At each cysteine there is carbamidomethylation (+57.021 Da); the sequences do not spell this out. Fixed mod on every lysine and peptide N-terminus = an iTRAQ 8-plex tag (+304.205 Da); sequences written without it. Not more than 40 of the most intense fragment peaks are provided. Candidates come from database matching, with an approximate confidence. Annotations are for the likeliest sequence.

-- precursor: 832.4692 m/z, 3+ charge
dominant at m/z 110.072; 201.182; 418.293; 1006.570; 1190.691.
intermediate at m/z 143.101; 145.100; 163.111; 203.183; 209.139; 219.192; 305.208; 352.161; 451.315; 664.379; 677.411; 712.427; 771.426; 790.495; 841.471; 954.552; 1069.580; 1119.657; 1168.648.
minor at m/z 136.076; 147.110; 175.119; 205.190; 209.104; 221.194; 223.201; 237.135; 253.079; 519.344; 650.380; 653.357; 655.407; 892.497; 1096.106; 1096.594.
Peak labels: {"y1 +K": 451.315, "y3 +GF": 655.407, "y4 +G": 712.427, "y5 +E": 841.471, "y6 +I": 954.552, "y7 +D": 1069.580, "y8 +V": 1168.648, "y9^2 +H": 653.357, "b1 +L": 418.293, "b2 +T": 519.344, "b4 +GT": 677.411, "b5 +I": 790.495, "b7 +TD": 1006.570, "b8 +I": 1119.657, "b9 +A": 1190.691, "b10^2 +H": 664.379, "b12^2 +VD": 771.426, "b14^2 +IE": 892.497, "internal AH": 209.104, "internal HV-28": 209.139, "internal HV": 237.135, "internal HVD": 352.161, "immonium H": 110.072}
Potential peptides:
1. LTGTITDIAHVDIEGGFK, probability 99%
Modifications: only the fixed ones; Molecular formula: C98[13C]14H183N27[15N]2O34; Theoretical neutral mass: 2494.3893 Da; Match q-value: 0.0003; Neutral mass: 2494.386 Da

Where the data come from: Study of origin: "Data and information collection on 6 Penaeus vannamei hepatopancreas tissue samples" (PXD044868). Organism of origin: Penaeus vannamei. The sample: material: hepatopancreas; treatment: white spot syndrome virus infection; time: 12 h post infection. Proteins were cut into peptides with trypsin. The instrument in this experiment was Q Exactive HF.